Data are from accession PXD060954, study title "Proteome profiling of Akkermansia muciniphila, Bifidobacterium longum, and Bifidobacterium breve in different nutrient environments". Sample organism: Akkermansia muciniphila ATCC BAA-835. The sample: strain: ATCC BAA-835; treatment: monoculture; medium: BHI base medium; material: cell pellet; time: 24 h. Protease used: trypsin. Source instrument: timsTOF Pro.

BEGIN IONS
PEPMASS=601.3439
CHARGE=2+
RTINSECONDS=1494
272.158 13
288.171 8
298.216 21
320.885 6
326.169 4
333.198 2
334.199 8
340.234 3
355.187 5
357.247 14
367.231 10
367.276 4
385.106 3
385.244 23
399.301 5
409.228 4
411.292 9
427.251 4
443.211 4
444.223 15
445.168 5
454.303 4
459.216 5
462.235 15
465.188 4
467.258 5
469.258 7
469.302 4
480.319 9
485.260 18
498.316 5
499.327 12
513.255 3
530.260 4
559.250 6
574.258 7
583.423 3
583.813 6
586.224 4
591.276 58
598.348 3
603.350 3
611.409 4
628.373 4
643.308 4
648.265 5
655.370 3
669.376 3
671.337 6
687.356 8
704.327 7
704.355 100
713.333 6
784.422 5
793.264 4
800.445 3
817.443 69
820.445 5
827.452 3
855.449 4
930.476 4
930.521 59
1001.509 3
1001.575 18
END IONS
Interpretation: SLALLLEEWK
Estimated probability: 0.99
Mods: none
Precursor mass error: -1.8 ppm
Explained intensity: 67%
Cleavages seen: 7 of 9
From protein: HEAT repeat domain-containing protein (Amuc_0420, B2UNE6)
Taxon: Akkermansia muciniphila
Annotated peaks:
| m/z | ion |
|---|---|
| 272.158 | b3 |
| 333.198 | y2 |
| 357.247 | a4 |
| 367.231 | b4-H2O |
| 385.244 | b4 |
| 409.228 | y6 2+ |
| 411.292 | LALL internal |
| 444.223 | y3-H2O |
| 445.168 | EEW internal |
| 462.235 | y3 |
| 469.302 | LLLE internal |
| 480.319 | b5-H2O |
| 485.260 | LLEE internal |
| 574.258 | y4-NH3 |
| 591.276 | y4 |
| 611.409 | b6 |
| 704.355 | y5 |
| 817.443 | y6 |
| 930.521 | y7 |
| 1001.575 | y8 |